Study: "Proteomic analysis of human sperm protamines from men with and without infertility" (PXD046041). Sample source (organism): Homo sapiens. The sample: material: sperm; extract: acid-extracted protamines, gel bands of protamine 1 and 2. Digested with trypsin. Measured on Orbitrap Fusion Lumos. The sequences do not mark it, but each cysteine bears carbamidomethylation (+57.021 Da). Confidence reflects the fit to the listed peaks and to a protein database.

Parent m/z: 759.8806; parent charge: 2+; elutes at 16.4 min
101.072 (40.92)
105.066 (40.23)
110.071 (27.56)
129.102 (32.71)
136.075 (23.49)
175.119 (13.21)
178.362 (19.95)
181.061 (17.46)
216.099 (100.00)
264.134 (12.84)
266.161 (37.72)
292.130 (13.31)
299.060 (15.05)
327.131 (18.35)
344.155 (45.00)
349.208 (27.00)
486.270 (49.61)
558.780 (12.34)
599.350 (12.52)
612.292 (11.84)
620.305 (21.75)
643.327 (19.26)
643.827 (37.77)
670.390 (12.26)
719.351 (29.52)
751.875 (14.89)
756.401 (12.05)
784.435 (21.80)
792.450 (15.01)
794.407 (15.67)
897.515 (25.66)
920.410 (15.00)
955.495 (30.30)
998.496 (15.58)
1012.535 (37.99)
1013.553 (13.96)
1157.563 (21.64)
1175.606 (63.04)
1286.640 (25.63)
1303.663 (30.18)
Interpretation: SQQYDLNALHKTT (secure, 99%)
Calculated monoisotopic mass: 1517.7474 Da
Error: -0.5 ppm
Intensity explained: 66%
Backbone bonds with an ion: 9 of 12
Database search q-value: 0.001
Source protein: Semenogelin-1 (SEMG1, P04279)
Position in protein: 82-94
Observed mass: 1517.747 Da
Order not fixed by the main ion series: S1-Q2, K11-T13
Marked peaks:
101.072,Q immonium
110.071,H immonium
136.075,Y immonium
216.099,b2
264.134,int(QY-28)
266.161,int(HK)
292.130,int(QY)
327.131,b3-17
344.155,b3
349.208,y3
486.270,y4
599.350,y5
643.327,y11-18^2+
643.827,y11-17^2+
670.390,y6
784.435,y7
897.515,y8
920.410,b8
1012.535,y9
1175.606,y10
1286.640,y11-17
1303.663,y11